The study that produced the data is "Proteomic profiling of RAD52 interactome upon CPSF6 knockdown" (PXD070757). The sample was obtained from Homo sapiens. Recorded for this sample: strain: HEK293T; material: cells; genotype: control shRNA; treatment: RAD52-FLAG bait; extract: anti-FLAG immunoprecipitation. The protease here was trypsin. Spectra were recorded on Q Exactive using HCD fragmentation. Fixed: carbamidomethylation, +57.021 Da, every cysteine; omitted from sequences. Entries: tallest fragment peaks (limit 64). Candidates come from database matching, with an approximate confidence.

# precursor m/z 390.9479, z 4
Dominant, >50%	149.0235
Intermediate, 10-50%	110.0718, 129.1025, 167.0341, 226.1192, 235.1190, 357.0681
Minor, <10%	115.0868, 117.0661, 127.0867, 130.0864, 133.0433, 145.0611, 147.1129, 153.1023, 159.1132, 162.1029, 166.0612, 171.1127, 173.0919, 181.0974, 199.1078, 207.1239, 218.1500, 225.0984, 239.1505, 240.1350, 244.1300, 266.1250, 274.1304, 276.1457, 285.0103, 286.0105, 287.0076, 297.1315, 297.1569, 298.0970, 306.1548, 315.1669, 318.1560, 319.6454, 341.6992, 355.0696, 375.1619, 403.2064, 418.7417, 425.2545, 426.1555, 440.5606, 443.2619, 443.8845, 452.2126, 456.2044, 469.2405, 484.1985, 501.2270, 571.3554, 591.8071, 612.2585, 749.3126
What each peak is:
  147.1129 y1
  218.1500 y2
  443.2619 y4
  571.3554 y5
  418.7417 y7++
  591.8071 y10++
  440.5606 y11+++
  145.0611 b1
  129.1025 y1-H2O
  130.0864 y1-NH3
  425.2545 y4-H2O
  341.6992 y6-NH3++
  117.0661 a1
  297.1569 PQA internal
  426.1555 CHQ internal
  484.1985 HSVC internal
  110.0718 H immonium
  133.0433 C(cam) immonium
Candidates, best first:
  (+43.01)-TPHSVCHQKPQAK (65%)